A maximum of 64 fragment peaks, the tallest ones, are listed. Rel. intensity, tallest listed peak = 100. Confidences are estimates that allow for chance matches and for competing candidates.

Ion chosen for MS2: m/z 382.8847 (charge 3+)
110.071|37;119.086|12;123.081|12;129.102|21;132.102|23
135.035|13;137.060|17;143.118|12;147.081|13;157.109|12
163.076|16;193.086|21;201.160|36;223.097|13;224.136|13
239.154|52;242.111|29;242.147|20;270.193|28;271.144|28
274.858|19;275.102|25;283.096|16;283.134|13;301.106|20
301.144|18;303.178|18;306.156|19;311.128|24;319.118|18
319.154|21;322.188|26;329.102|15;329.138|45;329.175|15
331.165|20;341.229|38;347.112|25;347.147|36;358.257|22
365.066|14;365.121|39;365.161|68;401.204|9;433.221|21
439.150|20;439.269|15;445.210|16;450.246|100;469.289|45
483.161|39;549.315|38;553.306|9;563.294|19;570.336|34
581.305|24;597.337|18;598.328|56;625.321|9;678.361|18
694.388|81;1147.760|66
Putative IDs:
1) RIAQEVQRF (confidence 99%)
PTMs: none
Formula: C50H83N17O14
Calculated mass: 1145.6305 Da
Error: +1.5 ppm
Precursor neutral mass: 1145.632 Da
Order not fixed by the main ion series: R1-I2, R8-F9
Labelled peaks: 322.188 is y2+, 450.246 is y3+, 549.315 is y4+, 678.361 is y5+, 270.193 is b2+, 341.229 is b3+, 469.289 is b4+, 598.328 is b5+, 433.221 is y3-NH3+, 331.165 is y5-NH3++, 581.305 is b5-NH3+, 570.336 is a5+

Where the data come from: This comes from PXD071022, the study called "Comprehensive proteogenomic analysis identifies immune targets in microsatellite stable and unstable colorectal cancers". The sample is from Homo sapiens. Sample conditions: material: primary tumor tissue (colon); clinical group: mucinous adenocarcinoma; extract: HLA class I peptides (W6/32 immunoprecipitation). Data were acquired on peptides that had not been treated with a protease. These spectra were measured on Orbitrap Ascend.